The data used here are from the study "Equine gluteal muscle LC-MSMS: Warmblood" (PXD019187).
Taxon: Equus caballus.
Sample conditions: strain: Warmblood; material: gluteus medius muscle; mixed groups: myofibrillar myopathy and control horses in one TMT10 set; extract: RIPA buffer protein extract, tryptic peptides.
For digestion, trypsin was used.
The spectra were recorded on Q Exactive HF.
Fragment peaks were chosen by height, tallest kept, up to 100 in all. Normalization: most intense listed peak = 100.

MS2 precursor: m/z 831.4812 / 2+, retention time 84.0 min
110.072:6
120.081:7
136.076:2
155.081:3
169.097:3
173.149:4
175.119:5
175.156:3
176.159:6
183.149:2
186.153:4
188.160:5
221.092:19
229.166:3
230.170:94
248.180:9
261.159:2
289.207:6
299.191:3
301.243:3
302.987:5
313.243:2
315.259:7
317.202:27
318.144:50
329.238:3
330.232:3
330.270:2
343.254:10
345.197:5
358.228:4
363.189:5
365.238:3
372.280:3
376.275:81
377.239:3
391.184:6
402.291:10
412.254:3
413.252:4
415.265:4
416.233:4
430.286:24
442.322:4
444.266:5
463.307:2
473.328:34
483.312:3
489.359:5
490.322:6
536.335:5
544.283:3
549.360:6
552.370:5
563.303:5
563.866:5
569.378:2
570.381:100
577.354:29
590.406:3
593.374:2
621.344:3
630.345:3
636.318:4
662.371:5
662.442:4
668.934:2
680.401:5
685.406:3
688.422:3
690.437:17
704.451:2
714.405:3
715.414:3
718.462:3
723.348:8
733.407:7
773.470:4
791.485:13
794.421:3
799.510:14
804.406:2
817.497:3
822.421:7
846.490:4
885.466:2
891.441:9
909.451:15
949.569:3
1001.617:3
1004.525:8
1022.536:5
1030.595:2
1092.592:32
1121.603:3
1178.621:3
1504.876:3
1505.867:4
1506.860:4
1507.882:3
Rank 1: [TMT6plex]-SIFLTWDPPK[TMT6plex]
P(correct): 99%
Molecular formula: C75[13C]8H126N14[15N]2O19
Calculated mass: 1660.9594 Da
Bond coverage: 9 of 9
Precursor neutral mass: 1660.948 Da
Order taken from the database: none
Fragment annotation: 120.081 imm. F; 230.170 cleaved tag; 261.159 int(IF); 289.207 a1; 317.202 b1; 376.275 y1; 402.291 a2; 430.286 b2; 473.328 y2; 549.360 a3; 552.370 y3-H2O; 570.381 y3; 577.354 b3; 662.442 a4; 685.406 y4; 690.437 b4; 773.470 b5-H2O; 791.485 b5; 1092.592 b7